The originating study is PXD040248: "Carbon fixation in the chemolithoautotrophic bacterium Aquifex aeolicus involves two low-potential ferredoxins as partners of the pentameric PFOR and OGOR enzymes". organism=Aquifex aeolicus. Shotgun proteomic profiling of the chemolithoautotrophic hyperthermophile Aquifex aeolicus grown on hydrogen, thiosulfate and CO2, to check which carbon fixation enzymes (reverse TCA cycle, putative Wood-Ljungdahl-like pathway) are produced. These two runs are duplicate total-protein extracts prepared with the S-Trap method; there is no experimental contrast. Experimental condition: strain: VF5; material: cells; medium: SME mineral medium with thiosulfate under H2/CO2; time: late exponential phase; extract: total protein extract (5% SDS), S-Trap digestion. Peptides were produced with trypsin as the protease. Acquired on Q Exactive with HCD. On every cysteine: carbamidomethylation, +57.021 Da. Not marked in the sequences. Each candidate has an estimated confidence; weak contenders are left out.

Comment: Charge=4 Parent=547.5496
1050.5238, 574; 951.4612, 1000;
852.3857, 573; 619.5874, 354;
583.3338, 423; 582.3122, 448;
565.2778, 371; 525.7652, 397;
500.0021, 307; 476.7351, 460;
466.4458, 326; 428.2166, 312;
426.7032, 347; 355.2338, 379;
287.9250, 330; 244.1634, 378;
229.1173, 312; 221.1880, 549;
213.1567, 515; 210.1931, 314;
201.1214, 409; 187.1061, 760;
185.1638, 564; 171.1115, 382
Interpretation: VAALVEAGVDVIVVDTAHGHSK 0.90
PTMs: none; Formula: C96H159N27O31; Error: -0.1 ppm; Intensity explained: 65%; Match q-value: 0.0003; Protein: Inosine-5'-monophosphate dehydrogenase (guaB, O67820); Position in protein: 238-259; Taxon: Aquifex aeolicus; Neutral mass: 2186.169 Da; Order taken from the database: V1-A2, A3-L4, V5-E6, A7-V11, D15-A17, G19-K22
Identified fragments: {"171.11": "b2", "185.16": "int LV-CO", "201.12": "int VE-CO", "213.16": "int LV", "229.12": "int VE", "355.23": "b4", "426.70": "y8^2", "428.22": "y4", "525.77": "y10^2", "565.28": "y5", "582.31": "y11^2", "583.33": "b6", "852.39": "y8", "951.46": "y9", "1050.52": "y10"}